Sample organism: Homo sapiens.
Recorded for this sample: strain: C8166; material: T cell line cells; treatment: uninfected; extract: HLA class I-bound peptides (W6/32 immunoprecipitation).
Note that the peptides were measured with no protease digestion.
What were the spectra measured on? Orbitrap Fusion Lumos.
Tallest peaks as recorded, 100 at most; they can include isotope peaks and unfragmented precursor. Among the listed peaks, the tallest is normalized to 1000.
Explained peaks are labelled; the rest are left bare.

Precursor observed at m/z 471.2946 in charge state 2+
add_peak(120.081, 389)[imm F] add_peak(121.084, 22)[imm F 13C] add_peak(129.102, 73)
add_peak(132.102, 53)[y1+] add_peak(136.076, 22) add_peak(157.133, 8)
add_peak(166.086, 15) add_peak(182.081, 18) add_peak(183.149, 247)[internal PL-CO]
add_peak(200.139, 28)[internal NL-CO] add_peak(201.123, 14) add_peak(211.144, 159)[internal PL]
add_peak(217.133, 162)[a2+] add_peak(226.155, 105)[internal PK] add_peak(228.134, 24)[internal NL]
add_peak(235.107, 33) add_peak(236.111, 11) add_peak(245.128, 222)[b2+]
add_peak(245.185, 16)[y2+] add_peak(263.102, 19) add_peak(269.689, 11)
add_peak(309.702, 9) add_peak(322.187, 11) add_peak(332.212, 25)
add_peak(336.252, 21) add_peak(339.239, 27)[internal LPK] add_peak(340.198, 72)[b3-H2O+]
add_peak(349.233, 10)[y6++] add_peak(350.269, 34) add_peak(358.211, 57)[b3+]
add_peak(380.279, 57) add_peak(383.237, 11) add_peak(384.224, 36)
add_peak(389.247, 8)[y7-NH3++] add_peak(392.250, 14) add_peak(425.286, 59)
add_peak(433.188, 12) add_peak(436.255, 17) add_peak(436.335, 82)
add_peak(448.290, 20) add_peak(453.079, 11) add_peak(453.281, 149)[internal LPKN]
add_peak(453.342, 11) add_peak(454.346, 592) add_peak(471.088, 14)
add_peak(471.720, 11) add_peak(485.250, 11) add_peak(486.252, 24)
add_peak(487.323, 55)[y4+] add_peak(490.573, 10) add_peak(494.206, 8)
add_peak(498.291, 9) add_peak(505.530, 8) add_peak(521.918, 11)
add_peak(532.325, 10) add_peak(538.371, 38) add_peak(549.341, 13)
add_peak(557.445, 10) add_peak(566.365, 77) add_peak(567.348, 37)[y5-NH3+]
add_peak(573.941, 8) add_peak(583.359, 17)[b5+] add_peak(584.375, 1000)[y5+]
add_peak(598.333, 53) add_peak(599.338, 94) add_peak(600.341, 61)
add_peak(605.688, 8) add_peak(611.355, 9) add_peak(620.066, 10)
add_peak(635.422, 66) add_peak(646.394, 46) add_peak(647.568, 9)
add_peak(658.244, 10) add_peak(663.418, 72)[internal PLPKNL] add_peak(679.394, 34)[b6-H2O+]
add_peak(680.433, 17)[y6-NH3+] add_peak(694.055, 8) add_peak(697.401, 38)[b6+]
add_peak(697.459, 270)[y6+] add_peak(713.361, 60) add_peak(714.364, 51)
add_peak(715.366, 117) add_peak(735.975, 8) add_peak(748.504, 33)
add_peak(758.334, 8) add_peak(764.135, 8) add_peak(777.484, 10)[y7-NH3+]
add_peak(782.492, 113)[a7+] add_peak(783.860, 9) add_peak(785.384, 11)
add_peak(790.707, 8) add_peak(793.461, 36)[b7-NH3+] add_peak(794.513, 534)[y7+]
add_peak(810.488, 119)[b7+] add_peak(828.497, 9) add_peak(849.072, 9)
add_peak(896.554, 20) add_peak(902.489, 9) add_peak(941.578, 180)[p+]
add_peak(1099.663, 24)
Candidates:
1) FPLPKNLL (0.99)
PTMs: none
Molecular formula: C47H76N10O10
Monoisotopic mass: 940.5746 Da
Mass error: +0.1 ppm
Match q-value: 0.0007
Protein match: ATP-dependent RNA helicase DHX30 (DHX30, Q7L2E3)
Protein positions: 242-249
Taxon: Homo sapiens
Residues the ladder does not order: none